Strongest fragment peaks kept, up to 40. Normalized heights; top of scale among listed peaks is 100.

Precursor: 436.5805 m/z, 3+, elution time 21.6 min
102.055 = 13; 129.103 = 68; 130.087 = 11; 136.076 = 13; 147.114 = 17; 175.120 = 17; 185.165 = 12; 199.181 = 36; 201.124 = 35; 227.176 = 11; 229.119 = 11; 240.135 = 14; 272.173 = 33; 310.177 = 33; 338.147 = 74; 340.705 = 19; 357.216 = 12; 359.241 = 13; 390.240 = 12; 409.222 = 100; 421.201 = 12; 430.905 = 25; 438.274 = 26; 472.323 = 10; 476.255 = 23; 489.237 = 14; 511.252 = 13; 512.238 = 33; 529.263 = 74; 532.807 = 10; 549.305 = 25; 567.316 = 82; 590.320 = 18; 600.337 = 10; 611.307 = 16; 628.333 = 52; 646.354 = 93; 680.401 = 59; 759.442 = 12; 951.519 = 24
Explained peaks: 147.114 -> y1 +K, 310.177 -> y2 +Y, 438.274 -> y3 +K, 567.316 -> y4 +E, 680.401 -> y5 +L, 340.705 -> y5++, 390.240 -> y6++ +V, 951.519 -> y8 +GD, 532.807 -> y9++ +L, 590.320 -> y10++ +D, 357.216 -> b3 +KDL, 529.263 -> b5 +GD, 628.333 -> b6 +V, 129.103 -> y1-H2O, 130.087 -> y1-NH3, 549.305 -> y4-H2O, 511.252 -> b5-H2O, 512.238 -> b5-NH3, 611.307 -> b6-NH3, 600.337 -> a6, 430.905 -> prec-NH3+++, 201.124 -> int. DL-CO, 229.119 -> int. DL, 102.055 -> immonium E, 136.076 -> immonium Y
Possible sequences: {"KDLGDVLEKYK": "firm, 99%"}
Chemical formula: C59H98N14O19
Precursor error: +4.9 ppm
Matched intensity: 60%
Backbone bonds with an ion: 9 of 10
From protein: Phosphoribosylaminoimidazole-succinocarboxamide synthase (purC, Q6LZT3)
Observed mass: 1306.720 Da

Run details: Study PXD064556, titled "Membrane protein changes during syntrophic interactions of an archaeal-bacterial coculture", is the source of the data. The study covers Nitratidesulfovibrio vulgaris str. Hildenborough and Methanococcus maripaludis S2. The sample: material: whole cells; medium: CCMA medium, anaerobic, 37 °C; time: stationary phase. Proteins were proteolysed with trypsin. MS instrument: Orbitrap Exploris 480 | fragmentation: HCD.